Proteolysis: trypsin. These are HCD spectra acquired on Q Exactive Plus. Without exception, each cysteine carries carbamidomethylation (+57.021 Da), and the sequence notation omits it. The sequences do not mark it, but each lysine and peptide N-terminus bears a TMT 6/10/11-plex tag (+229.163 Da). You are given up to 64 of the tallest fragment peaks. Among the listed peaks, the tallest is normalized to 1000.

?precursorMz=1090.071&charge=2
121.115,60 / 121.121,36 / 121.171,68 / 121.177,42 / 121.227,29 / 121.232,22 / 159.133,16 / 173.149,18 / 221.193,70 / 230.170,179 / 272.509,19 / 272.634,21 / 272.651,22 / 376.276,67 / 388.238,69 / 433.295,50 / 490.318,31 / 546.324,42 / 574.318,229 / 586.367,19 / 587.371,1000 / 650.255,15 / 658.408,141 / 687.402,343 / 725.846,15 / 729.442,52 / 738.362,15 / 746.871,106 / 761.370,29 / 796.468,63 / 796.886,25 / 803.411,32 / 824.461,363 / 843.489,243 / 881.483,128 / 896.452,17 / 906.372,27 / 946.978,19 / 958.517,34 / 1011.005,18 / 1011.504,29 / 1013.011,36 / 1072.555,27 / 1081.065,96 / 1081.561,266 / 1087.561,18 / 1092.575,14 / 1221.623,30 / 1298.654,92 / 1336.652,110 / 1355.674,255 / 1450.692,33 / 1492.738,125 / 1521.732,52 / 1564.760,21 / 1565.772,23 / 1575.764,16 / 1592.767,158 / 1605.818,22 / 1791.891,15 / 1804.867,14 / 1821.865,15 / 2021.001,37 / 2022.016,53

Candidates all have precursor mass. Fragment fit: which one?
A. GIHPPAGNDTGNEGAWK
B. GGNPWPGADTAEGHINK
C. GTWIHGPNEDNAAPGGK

Choose C, GTWIHGPNEDNAAPGGK.

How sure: secure, 99%
Peaks accounted for:
230.17 intact tag
376.28 y1+
388.24 b2+
433.30 y2+
490.32 y3+
546.32 a3+
574.32 b3+
587.37 y4+
658.41 y5+
687.40 b4+
725.85 b11++
729.44 y6+
738.36 y13-NH3++
746.87 y13++
761.37 b12++
796.47 a5+
796.89 b13++
803.41 y14++
824.46 b5+
843.49 y7+
881.48 b6+
896.45 y15++
946.98 y16++
958.52 y8+
1081.07 precursor-H2O++
1081.56 precursor-NH3++
1087.56 y9+
1092.58 b8+
1221.62 b9+
1298.65 y11+
1336.65 b10+
1355.67 y12+
1450.69 b11+
1492.74 y13+
1521.73 b12+
1564.76 a13+
1565.77 a13+ 13C
1592.77 b13+
1605.82 y14+
1791.89 y15+